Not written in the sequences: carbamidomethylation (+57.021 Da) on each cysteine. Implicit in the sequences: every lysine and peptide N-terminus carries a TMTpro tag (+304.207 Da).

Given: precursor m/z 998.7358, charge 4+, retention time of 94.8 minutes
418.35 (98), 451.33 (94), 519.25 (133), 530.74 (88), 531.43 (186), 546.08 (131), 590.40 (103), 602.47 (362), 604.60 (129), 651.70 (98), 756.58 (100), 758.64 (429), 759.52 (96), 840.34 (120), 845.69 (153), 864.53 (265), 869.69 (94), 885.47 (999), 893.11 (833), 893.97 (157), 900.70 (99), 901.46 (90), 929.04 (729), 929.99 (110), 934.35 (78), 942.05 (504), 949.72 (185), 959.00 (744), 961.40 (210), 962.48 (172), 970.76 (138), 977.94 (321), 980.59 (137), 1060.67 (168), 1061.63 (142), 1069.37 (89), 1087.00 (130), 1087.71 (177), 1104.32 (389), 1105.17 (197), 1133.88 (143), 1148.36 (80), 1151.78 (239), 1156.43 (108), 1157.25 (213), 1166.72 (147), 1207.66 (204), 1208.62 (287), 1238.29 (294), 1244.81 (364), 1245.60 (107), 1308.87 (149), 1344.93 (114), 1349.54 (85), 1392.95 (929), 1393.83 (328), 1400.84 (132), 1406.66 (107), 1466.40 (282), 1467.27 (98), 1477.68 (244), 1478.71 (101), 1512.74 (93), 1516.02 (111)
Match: IAGTNAEVM(+15.99)PAQWEFQIGPCEGISMGDHLWVAR picked at isotope +1 (prob. 0.45) / IAGTN(+0.98)AEVM(+15.99)PAQWEFQIGPCEGISMGDHLWVAR (prob. 0.30) / IAGTNAEVM(+15.99)PAQ(+0.98)WEFQIGPCEGISMGDHLWVAR (prob. 0.10) / other (prob. 0.15)
Source protein: Glutamine synthetase (GLUL, P15104)
Residues: 190-222
Peak assignments (best match): {"418.35": "b1+", "531.43": "y4+", "864.53": "y15++", "893.11": "y16++", "929.04": "y24+++", "949.72": "y17++", "961.40": "b7+", "977.94": "y25+++", "1060.67": "b8+", "1061.63": "b8+ isotope", "1087.00": "y19++", "1104.32": "b17++", "1151.78": "y20++", "1207.66": "b9+", "1244.81": "y21++", "1308.87": "y22++", "1392.95": "y24++", "1466.40": "y25++", "1516.02": "y26++"}

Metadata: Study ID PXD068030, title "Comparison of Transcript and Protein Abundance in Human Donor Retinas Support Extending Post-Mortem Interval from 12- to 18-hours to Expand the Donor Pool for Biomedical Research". Species: Homo sapiens. Sample details: material: retina (macular punch inferior to fovea); mixed in multiplex: post-mortem interval 12 h and 18 h, 7 donors; fraction: high pH fraction 27% acetonitrile. The proteins underwent trypsin digestion. Mass spectrometer: Orbitrap Eclipse. Fragmentation method: CID. Fragments were measured at unit resolution, so match them within 0.5 m/z.